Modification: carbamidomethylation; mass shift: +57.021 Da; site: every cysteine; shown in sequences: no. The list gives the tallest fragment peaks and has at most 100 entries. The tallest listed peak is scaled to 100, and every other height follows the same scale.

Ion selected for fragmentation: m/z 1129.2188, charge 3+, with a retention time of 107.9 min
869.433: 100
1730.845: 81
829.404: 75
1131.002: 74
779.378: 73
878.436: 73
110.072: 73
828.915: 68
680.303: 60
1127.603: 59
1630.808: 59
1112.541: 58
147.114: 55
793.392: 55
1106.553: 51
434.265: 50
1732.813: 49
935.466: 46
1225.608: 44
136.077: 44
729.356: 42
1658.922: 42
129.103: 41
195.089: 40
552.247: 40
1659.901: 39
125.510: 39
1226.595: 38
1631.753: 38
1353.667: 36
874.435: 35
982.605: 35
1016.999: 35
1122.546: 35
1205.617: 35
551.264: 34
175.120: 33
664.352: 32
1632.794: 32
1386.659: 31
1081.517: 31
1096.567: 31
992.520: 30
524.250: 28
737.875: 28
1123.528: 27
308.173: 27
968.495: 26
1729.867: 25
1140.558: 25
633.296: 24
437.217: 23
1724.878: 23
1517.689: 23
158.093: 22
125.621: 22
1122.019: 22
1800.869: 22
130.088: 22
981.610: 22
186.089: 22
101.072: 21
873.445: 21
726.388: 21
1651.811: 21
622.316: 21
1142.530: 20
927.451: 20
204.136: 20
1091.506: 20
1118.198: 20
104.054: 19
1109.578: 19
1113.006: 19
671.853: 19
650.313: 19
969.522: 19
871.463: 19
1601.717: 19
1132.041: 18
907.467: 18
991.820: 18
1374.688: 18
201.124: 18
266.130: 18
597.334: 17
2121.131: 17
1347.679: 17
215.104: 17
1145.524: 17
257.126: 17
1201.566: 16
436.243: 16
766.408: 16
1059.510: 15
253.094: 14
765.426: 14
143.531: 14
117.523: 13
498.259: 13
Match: VDEAHQVVLDVHDQAVNYQEQVGSQYSSIK
Match confidence: 0.99
Next best: nothing close
Chemical formula: C146H225N41O52
Error: +3.6 ppm
Share of listed intensity explained: 45%
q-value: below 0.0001
Protein: Meiotic sister chromatid recombination protein 1 (CAALFM_CR09140CA, A0A1D8PTW2)
Stretches of unproven order: V1-D2, E3-H5, L9-D10, G23-Q25, S27-I29
Fragment matches: 869.433 = y8, 779.378 = b7, 878.436 = b8, 110.072 = imm(H), 828.915 = b15^2, 680.303 = b6, 1630.808 = y14, 147.114 = y1, 793.392 = b14^2, 1106.553 = b10, 434.265 = y4, 935.466 = b17^2, 1225.608 = y11, 136.077 = imm(Y), 729.356 = b13^2, 129.103 = y1-18, 552.247 = b5, 1353.667 = y12, 1016.999 = b18^2, 1205.617 = b11, 1386.659 = b25-17^2, 1096.567 = y10, 524.250 = a5, 1123.528 = prec-17^3, 968.495 = y9, 1729.867 = y15, 1140.558 = y20^2, 1800.869 = y16, 130.088 = y1-17, 101.072 = imm(Q), 671.853 = b12^2, 1132.041 = y20-17^2, 597.334 = y5, 215.104 = b2, 1145.524 = b20^2

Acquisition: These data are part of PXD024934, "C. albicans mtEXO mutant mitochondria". Material from Candida albicans was analysed. Conditions of this sample: material: isolated mitochondria; extract: FASP trypsin digest. The digestion used trypsin. Fragmentation was carried out by HCD, with LTQ Orbitrap Elite as the instrument.